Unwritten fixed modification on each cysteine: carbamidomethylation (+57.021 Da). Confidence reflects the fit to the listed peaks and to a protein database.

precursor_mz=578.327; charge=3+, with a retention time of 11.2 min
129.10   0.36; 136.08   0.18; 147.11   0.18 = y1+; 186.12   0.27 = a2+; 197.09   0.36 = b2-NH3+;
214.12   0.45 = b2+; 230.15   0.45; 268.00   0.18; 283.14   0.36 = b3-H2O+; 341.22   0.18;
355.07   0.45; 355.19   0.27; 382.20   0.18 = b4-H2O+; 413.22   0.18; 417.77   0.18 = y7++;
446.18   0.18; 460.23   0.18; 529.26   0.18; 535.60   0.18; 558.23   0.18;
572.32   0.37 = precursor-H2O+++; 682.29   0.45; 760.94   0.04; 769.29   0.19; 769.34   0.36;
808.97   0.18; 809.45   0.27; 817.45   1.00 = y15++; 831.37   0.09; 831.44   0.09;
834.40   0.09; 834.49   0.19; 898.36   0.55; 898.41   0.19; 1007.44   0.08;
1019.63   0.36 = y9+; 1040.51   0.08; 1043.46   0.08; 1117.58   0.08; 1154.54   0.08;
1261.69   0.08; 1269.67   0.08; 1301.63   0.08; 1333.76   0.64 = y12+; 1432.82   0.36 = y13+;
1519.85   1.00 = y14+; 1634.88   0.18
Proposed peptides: {"VNSVNAEGKPVQHLLK": "90%"}
PTMs: none; Elemental formula: C76H129N23O23; Theoretical neutral mass: 1731.9632 Da; Share of listed intensity explained: 46%; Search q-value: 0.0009; Order not shown by the fragments: N5-E7, G8-K9, P10-L15

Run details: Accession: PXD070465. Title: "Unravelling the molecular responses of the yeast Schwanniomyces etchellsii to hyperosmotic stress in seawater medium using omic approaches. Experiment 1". The sample: organism: Schwanniomyces etchellsii; strain: CECT 11406; material: yeast cells. Cleaved with trypsin. Instrument for these spectra: TripleTOF 6600+.